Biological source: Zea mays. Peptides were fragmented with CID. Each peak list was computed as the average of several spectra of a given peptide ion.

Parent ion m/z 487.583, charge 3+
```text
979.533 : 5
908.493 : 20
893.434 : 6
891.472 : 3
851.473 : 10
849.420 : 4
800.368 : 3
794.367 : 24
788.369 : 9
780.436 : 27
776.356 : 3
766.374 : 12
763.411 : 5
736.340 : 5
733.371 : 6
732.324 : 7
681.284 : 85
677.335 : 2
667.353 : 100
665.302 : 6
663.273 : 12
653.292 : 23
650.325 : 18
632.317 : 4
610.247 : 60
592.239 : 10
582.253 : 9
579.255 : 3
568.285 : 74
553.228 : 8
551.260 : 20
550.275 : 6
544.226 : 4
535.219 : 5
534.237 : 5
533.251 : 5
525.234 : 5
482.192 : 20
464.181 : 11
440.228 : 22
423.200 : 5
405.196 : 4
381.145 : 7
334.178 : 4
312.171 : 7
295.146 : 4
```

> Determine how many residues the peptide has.
Number of residues: 14.

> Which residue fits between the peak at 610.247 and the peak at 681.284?
The residue matching the gap of 71.037 is alanine (A), residue mass 71.037.

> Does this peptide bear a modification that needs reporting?
No modification to report.

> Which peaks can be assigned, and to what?
667.353  y5
681.284  b8
568.285  y4
610.247  b7
780.436  y6
794.367  b9
653.292  a8
440.228  y3
482.192  b5
908.493  y8
551.260  y4-NH3
650.325  y5-NH3
766.374  a9
663.273  b8-H2O
464.181  b5-H2O
592.239  b7-H2O
851.473  y7
582.253  a7
553.228  b6
381.145  b4
312.171  y2
550.275  y4-H2O
893.434  b10
535.219  b6-H2O
979.533  y9
423.200  y3-NH3
525.234  a6
763.411  y6-NH3
295.146  y2-NH3
334.178  y5(2+)
891.472  y8-NH3
776.356  b9-H2O

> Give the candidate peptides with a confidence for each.
HAGDTAGAIVQQHR, 99%

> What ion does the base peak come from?
m/z 667.353 is due to y5, that is, the last 5 residues (VQQHR), charge 1+.

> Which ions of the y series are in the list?
y2, y3, y4, y5, y6, y7, y8 and y9.